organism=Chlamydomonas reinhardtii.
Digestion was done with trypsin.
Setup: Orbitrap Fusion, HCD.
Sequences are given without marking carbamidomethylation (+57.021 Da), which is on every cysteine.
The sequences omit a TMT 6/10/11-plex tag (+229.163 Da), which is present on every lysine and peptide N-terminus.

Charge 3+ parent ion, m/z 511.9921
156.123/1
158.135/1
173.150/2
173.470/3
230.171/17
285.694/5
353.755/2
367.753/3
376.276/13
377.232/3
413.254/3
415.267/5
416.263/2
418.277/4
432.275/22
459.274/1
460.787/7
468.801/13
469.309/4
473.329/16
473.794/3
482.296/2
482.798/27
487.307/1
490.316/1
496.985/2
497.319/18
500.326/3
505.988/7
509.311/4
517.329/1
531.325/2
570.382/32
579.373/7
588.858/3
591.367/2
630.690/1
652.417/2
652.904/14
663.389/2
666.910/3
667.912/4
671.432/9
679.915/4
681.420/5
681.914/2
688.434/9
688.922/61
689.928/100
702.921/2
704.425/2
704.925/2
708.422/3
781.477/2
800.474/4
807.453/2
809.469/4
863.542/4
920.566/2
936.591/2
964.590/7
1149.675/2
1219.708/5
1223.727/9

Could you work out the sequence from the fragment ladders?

Precursor m/z = 511.9921, charge = 3+, neutral mass = 1532.954 Da.

Series: y; read from: C-terminus; start: water plus a proton (19.018):
y1 376.276: +357.258 = K(+229.16)
y2 473.329: +97.053 = P
y3 570.382: +97.053 = P
y4 671.432: +101.050 = T
y5 800.474: +129.042 = E
Delta mass, final y ion to intact peptide (MH+): 733.49 = a gap (could be F + K(+229.16), after taking off the terminal +229.16, in either order)

b-ion ladder, read starting at the N-terminus, from a single proton (1.007):
b ion 863.542: +862.535 = a gap (residues unknown)
b ion 964.590: +101.048 = T
Subtracting water and the last b ion from MH+: 551.36 = a gap (residues unknown)

Together the steps give (733.49 Da)ETPPK, with each open stretch written as its mass.

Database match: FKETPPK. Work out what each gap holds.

733.49 Da is [TMT6plex]-FK[TMT6plex], whose residues add up to 733.489.
Calculated mass 1532.953 Da; observed 1532.954 Da.

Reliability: 99%
Fragment matches:
230.171	cleaved tag
285.694	y3(2+)
367.753	b2(2+)
376.276	y1
432.275	b3(2+)
473.329	y2
473.794	b4-H2O(2+)
482.798	b4(2+)
505.988	precursor-H2O(3+)
531.325	b5(2+)
570.382	y3
579.373	y6(2+)
671.432	y4
800.474	y5
863.542	b3
936.591	a4
964.590	b4